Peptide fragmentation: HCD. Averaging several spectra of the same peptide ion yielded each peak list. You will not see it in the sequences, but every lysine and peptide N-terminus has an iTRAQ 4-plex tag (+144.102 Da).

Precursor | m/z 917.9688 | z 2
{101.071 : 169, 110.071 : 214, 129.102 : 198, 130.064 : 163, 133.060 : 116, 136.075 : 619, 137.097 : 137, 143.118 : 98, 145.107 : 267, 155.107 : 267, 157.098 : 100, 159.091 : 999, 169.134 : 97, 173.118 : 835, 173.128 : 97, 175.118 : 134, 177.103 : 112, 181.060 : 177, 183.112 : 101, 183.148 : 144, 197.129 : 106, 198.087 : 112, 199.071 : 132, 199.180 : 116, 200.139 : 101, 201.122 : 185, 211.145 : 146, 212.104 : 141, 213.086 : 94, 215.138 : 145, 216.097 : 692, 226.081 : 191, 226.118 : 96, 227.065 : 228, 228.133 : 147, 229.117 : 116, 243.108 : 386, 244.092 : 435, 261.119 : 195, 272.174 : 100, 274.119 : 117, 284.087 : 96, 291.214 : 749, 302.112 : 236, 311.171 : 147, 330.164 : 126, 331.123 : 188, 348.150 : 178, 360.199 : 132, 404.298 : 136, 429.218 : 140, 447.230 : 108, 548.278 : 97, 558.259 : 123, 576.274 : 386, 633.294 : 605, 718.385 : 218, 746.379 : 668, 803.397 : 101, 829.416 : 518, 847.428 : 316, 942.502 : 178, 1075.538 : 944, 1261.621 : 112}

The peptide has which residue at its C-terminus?
That is asparagine (N).

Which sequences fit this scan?
TNSEGLTIDWILSQN [near certain, 99%]

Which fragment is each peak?
imm(Q) at 101.071; y1 at 133.060; tag ion at 145.107; imm(W) at 159.091; int LS-28 at 173.128; int LS-18 at 183.112; int LT-18 at 197.129; int SQ-18 at 198.087; int LS at 201.122; int LT at 215.138; int SQ at 216.097; int ID at 229.117; y2-18 at 243.108; y2-17 at 244.092; y2 at 261.119; int DW-28 at 274.119; int DW at 302.112; int TID at 330.164; y3-17 at 331.123; y3 at 348.150; b2 at 360.199; b3-18 at 429.218; b3 at 447.230; a4 at 548.278; b4-18 at 558.259; b4 at 576.274; b5 at 633.294; a6 at 718.385; b6 at 746.379; b7-18 at 829.416; b7 at 847.428; b8-18 at 942.502; b9 at 1075.538; b10 at 1261.621

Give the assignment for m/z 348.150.
That's y3 at m/z 348.150, in other words the last 3 residues (SQN), charge 1+.

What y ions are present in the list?
y1, y2 and y3.

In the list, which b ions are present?
b2, b3, b4, b5, b6, b7, b9 and b10.